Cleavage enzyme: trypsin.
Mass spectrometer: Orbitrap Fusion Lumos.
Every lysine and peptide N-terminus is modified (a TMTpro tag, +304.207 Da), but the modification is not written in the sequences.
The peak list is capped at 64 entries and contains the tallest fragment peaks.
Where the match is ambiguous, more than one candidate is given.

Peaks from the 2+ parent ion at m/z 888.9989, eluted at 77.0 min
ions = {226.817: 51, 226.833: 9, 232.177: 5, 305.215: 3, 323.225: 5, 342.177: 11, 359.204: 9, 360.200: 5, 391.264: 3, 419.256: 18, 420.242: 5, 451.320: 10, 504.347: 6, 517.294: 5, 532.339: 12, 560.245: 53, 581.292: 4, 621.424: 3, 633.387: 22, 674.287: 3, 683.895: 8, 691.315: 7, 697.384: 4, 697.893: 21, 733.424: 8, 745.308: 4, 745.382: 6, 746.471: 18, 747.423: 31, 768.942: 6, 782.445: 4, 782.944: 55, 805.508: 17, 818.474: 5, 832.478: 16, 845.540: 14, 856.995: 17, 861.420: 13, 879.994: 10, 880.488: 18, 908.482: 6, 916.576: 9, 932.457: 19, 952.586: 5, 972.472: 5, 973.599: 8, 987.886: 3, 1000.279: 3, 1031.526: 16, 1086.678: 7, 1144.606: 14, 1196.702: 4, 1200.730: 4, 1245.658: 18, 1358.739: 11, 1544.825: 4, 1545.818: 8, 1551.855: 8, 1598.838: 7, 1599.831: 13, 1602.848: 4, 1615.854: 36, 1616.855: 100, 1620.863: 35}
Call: NLTLVAGINW(+31.99)PSR
P(correct): 0.90
Other possibilities: n/a
PTMs: dioxidation on W10
Elemental formula: C73[13C]7H130N20[15N]2O23
Share of listed intensity explained: 37%
Bond coverage: 10 of 12
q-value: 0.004
Measured neutral mass: 1775.983 Da
Order taken from the database: P11-R13
Peaks accounted for: cleaved tag (305.215) | y3-NH3 (342.177) | y3 (359.204) | a1 (391.264) | b1 (419.256) | a2 (504.347) | b2 (532.339) | y4-NH3 (560.245) | b3 (633.387) | y5-NH3 (674.287) | y5 (691.315) | b4 (746.471) | b5 (845.540) | y7 (861.420) | precursor-H2O(2+) (879.994) | precursor-NH3(2+) (880.488) | b6 (916.576) | y8 (932.457) | b7 (973.599) | y9 (1031.526) | b8 (1086.678) | y10 (1144.606) | b9 (1200.730) | y11 (1245.658) | y12 (1358.739)